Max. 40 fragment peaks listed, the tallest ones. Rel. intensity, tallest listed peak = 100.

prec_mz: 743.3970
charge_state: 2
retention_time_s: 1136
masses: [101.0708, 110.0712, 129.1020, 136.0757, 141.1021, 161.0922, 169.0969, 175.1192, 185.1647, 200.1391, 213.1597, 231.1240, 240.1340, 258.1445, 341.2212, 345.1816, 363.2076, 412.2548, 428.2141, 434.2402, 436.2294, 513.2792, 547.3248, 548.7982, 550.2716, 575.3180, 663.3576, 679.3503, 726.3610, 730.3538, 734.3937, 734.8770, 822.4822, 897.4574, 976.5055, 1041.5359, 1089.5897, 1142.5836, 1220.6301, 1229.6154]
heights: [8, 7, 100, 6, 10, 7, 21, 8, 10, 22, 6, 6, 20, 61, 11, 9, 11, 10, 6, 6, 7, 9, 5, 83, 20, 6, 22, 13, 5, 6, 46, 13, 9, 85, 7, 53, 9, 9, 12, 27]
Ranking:
* KHMLASLDQSLSR	90%
Precursor error: +1.7 ppm | From protein: Aldo/keto reductase (Amuc_1527, B2ULG1) | Residues whose order the peaks leave open: A5-S12
Matched peaks: 101.07 [imm Q] | 110.07 [imm H] | 175.12 [y1] | 679.35 [y12++] | 734.39 [prec-H2O++] | 734.88 [prec-NH3++] | 976.51 [y9] | 1089.59 [y10] | 1220.63 [y11]

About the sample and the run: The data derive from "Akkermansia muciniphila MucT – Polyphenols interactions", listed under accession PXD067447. Sample organism: Akkermansia muciniphila ATCC BAA-835. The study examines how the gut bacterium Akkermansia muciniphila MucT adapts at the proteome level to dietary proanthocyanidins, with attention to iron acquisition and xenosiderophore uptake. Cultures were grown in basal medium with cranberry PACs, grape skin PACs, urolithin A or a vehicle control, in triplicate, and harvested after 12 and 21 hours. Recorded for this sample: strain: MucT (ATCC BAA-835); material: cells; medium: basal medium; treatment: vehicle control; time: 21 h. Protease for the digest: trypsin. Precursors were fragmented using HCD; instrument: Orbitrap Exploris 480.